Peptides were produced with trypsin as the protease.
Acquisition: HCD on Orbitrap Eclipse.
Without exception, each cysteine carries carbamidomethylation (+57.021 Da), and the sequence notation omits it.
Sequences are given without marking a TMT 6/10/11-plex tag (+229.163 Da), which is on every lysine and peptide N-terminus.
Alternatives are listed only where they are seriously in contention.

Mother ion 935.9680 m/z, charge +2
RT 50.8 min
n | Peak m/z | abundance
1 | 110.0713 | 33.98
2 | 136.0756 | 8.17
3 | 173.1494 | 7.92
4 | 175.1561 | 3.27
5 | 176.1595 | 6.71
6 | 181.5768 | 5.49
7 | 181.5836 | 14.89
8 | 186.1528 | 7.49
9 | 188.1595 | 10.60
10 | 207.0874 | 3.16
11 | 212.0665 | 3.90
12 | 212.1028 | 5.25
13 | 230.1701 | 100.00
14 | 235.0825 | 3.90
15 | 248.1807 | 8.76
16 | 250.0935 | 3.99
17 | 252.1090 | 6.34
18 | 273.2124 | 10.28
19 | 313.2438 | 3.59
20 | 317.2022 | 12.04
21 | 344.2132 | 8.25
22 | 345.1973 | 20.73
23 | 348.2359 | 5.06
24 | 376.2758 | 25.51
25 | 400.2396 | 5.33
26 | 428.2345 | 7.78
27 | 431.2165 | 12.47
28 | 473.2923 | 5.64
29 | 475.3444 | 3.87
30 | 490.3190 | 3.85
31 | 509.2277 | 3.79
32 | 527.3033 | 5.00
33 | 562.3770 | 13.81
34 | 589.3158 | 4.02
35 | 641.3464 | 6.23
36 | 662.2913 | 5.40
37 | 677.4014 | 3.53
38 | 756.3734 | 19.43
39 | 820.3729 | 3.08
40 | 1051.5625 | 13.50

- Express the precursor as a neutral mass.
  1869.921 Da, obtained as 2 × (m/z − 1.00728).

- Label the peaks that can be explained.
  - 376.28: y1
- 475.34: y2
- 562.38: y3
- 677.40: y4
- 1051.56: y7
- 345.20: b1
- 820.37: b5
- 428.23: b2-CH4SO
- 527.30: b3-CH4SO
- 641.35: b4-CH4SO
- 756.37: b5-CH4SO
- 317.20: a1
- 136.08: immonium Y
- 230.17: tag ion

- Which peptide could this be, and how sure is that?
  DM[Oxidation]VNDPNYDSVK
Est. probability: 0.99